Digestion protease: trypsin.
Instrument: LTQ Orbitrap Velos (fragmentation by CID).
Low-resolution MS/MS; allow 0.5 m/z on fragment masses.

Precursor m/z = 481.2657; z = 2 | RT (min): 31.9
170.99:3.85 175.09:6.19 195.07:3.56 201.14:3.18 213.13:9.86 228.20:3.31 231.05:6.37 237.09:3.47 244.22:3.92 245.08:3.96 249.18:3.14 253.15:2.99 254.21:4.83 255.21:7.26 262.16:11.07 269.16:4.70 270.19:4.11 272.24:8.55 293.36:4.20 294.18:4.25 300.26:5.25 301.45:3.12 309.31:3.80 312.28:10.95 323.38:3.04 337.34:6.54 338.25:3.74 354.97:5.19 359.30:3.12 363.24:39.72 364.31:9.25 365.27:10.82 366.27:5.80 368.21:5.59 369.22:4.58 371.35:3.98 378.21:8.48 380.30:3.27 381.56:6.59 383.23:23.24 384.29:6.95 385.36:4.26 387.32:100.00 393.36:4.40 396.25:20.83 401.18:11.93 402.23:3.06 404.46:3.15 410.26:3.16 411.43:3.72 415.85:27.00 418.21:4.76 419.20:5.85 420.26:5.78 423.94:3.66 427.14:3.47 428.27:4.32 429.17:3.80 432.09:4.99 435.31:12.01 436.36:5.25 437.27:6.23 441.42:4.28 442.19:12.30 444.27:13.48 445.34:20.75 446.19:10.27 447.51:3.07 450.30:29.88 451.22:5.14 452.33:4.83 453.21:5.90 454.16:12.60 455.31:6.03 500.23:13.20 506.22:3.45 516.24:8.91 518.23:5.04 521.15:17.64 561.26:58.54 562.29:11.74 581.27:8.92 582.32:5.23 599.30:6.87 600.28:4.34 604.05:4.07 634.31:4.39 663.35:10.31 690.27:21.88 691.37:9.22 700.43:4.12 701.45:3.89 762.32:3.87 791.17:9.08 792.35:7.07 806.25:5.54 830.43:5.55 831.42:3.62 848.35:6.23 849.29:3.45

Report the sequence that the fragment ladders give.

The precursor appears at m/z 481.2657 with charge 2+; its neutral mass is 960.517 Da.

The y series goes from the C-terminus, and its starting value is water plus a proton (19.018):
y1 175.09: +156.07 = R
y2 262.16: +87.07 = S
y3 363.24: +101.08 = T
y5 561.26: +198.02 = a gap, perhaps P + T, or V + V
y6 690.27: +129.01 = E
y8 848.35: +158.08 = a gap, perhaps A + S, or G + T
Final y -> MH+: 113.17 = L/I

The b-ion series, read from the N-terminus, with a start of 1.007 (one proton):
b2 170.99: +169.98 = a gap, perhaps A + V, or G + L/I
b4 401.18: +230.19 = a gap, perhaps D + D, or E + T, or M + V
b5 500.23: +99.05 = V
b6 599.30: +99.07 = V
b7 700.43: +101.13 = T
The gap from the last b ion to the whole peptide (MH+, less water) is 243.08, which corresponds to a gap, perhaps D + K/Q, or E + N, or G + W, or R + S

Joining the ladders at b 170.99 and y 848.35: 56.81 = G
Joining the ladders at b 170.99 and y 690.27: 101.27 = T

Calculated mass 960.524 Da; matched peptide LGTEVVTSR. The masses do not tell L from I, so that choice is not read from the ladders.

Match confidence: confident, 99%
Fragment matches: 170.99 is b2, 175.09 is y1, 245.08 is y2-NH3, 254.21 is b3-H2O, 262.16 is y2, 272.24 is b3 or y5-H2O^2, 363.24 is y3, 364.31 is y3 isotope, 383.23 is b4-H2O, 384.29 is b4-H2O isotope, 387.32 is y7-H2O^2, 396.25 is y7^2, 401.18 is b4, 402.23 is b4 isotope, 415.85 is y8-H2O^2, 444.27 is y4-H2O, 500.23 is b5, 561.26 is y5, 562.29 is y5 isotope, 581.27 is b6-H2O, 599.30 is b6, 690.27 is y6, 691.37 is y6 isotope, 700.43 is b7, 830.43 is y8-H2O, 848.35 is y8, 849.29 is y8 isotope